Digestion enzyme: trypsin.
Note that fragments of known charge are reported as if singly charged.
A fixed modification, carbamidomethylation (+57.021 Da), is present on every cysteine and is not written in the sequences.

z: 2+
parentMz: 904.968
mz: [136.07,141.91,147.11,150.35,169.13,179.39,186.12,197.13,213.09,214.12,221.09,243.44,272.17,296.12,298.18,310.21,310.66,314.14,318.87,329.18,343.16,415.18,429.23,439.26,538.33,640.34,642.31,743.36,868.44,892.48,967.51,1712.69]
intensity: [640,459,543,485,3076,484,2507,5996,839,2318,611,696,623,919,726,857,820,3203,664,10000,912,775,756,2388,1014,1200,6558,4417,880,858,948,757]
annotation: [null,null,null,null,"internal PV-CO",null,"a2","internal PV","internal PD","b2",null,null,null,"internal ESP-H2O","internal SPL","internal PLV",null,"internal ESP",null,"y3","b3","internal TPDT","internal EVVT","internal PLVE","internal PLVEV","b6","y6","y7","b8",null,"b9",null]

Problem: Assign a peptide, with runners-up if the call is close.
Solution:
#1 NVESPLVEVVTPDTPVN - 99%

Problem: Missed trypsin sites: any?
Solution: No.

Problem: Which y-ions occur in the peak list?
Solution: y3, y6 and y7.

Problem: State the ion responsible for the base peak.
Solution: Identity of m/z 329.18: y3 - the last 3 residues (PVN), charge 1+.